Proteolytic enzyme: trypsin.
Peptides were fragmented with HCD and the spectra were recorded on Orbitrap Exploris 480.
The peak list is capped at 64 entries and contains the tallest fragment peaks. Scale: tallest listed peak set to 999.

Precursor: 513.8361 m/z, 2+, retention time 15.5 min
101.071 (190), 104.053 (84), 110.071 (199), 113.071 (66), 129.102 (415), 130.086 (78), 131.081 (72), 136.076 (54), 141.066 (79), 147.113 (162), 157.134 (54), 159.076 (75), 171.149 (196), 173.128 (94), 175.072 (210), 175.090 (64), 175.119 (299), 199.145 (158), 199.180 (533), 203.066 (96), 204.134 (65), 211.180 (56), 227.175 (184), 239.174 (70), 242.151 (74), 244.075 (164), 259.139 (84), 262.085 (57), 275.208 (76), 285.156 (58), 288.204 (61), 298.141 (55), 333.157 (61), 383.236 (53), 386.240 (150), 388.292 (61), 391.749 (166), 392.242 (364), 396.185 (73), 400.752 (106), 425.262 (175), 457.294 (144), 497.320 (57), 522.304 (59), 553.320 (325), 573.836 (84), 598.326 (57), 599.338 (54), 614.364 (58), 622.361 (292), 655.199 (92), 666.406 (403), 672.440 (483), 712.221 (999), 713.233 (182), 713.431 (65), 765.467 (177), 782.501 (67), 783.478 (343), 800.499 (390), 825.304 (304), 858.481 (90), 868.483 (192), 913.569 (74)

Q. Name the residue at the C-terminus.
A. Residue: lysine (K).

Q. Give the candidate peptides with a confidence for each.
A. LLQGGGILKK, probability 99%

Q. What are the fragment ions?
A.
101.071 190 imm Q
104.053 84 none
110.071 199 none
113.071 66 none
129.102 415 y1-H2O
130.086 78 y1-NH3
131.081 72 none
136.076 54 none
141.066 79 none
147.113 162 y1
157.134 54 none
159.076 75 none
171.149 196 none
173.128 94 none
175.072 210 none
175.090 64 none
175.119 299 none
199.145 158 none
199.180 533 a2
203.066 96 none
204.134 65 none
211.180 56 none
227.175 184 b2
239.174 70 none
242.151 74 none
244.075 164 none
259.139 84 none
262.085 57 none
275.208 76 y2
285.156 58 int. GGGI
288.204 61 none
298.141 55 none
333.157 61 none
383.236 53 none
386.240 150 none
388.292 61 y3
391.749 166 none
392.242 364 y8-NH3++
396.185 73 none
400.752 106 y8++
425.262 175 none
457.294 144 y9++
497.320 57 none
522.304 59 none
553.320 325 none
573.836 84 none
598.326 57 none
599.338 54 none
614.364 58 none
622.361 292 b7-NH3
655.199 92 none
666.406 403 none
672.440 483 y7
712.221 999 none
713.233 182 none
713.431 65 none
765.467 177 none
782.501 67 none
783.478 343 y8-NH3
800.499 390 y8
825.304 304 none
858.481 90 none
868.483 192 none
913.569 74 none
Probable co-eluting peptide: GTCVLQHIR (2+), giving b2 159.076, y1 175.119, b3 262.085, y2 288.204, y3 425.262, y4 553.320, y5 666.406, y6 765.467, y7 868.483